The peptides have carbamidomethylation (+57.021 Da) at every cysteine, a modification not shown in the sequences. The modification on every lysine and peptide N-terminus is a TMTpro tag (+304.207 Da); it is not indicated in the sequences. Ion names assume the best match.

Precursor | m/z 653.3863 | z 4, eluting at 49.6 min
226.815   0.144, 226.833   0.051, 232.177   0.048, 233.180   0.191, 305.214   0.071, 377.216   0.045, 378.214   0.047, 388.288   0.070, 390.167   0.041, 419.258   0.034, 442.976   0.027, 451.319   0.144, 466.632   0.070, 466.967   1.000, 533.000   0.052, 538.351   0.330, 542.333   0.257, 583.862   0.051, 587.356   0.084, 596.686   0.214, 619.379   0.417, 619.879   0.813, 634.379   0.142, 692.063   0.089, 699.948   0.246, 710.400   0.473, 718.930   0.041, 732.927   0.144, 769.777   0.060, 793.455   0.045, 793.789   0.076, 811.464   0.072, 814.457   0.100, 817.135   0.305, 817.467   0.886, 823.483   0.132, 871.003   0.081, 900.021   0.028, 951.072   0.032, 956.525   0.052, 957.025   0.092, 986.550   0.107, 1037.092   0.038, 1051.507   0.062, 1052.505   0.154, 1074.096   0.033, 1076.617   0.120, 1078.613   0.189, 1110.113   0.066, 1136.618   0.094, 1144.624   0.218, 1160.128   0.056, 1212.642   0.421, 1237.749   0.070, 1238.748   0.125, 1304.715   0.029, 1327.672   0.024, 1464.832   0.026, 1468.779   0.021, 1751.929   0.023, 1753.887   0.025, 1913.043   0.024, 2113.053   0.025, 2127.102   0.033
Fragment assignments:
451.32	y1 +K
538.35	y2 +S
710.40	y4 +GD
823.48	y5 +L
986.55	y6 +Y
1212.64	y8 +PE
1327.67	y9 +D
419.26	b1 +N
699.95	b4^2 +KKD
466.97	b4^3
542.33	b6^3 +PE
596.69	b7^3 +Y
951.07	b8^2 +L
634.38	b8^3
1037.09	b10^2 +GD
390.17	internal PEY
305.21	cleaved tag
Matches: {"NKKDPEYLGDSK": "99%"}
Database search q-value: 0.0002
From protein: Lipoprotein (Bd0415, Q6MQP5)
Residues: 268-279
Organism: Bdellovibrio bacteriovorus
Order not shown by the fragments: P5-E6, G9-D10

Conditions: Sample source (organism): Bdellovibrio bacteriovorus HD100. The sample: strain: HD100 and K-12 MG1655; material: cell pellet; genotype: wild type; medium: Ca/HEPES buffer. The sample was digested using trypsin. Spectrometer: Orbitrap Fusion Lumos.